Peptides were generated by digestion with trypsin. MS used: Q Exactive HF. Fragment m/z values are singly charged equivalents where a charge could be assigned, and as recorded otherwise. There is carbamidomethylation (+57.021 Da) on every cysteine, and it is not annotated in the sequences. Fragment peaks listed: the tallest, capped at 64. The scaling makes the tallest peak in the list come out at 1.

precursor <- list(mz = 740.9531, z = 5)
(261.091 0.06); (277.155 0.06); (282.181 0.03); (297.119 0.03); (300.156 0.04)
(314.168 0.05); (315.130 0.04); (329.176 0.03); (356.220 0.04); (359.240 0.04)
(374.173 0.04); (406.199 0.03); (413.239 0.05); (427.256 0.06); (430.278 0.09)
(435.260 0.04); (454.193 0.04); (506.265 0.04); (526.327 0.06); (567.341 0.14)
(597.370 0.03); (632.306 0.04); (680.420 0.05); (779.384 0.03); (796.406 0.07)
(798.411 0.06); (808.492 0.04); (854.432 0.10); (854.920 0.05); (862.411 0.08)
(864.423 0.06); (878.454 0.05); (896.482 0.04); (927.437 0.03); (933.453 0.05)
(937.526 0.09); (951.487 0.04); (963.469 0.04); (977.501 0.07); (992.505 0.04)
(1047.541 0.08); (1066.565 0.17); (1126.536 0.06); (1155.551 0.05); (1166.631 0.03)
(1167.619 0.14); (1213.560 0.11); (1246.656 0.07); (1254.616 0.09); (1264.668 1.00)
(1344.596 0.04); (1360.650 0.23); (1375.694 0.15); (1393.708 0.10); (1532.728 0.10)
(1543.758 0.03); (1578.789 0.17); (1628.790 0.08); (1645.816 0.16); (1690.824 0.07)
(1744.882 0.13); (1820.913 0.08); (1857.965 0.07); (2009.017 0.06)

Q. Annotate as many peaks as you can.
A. y3 +AIR (359.240), y4 +A (430.278), y5 +H (567.341), y6 +L (680.420), y7 +Q (808.492), y8 +E (937.526), y9 +E (1066.565), y10 +T (1167.619), y11 +P (1264.668), y12 +E (1393.708), y14 +GQ (1578.789), y15²⁺ +E (854.432), y16 +L (1820.913), y17²⁺ +Y (992.505), b3 +LLE (356.220), b4 +A (427.256), b5 +V (526.327), b6 +A (597.370), b11 (1213.560), b12 +M (1344.596), y11-H2O (1246.656), y12-H2O (1375.694), y15-NH3 (1690.824), int EM (261.091), int LY (277.155), int AEN-H2O (297.119), int EAV (300.156), int AEN (315.130), int MEL (374.173), int ELY (406.199), int LEAV (413.239)

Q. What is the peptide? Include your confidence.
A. LLEAVAENDEEMMELYLEGQEPTEEQLHAAIR, probability 0.99

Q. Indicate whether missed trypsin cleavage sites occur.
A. It has none.

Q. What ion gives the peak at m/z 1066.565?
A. That peak, m/z 1066.565, is y9: the last 9 residues (EEQLHAAIR), charge 1+.

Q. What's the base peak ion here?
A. The ion at m/z 1264.668 is y11, corresponding to the last 11 residues (PTEEQLHAAIR), charge 1+.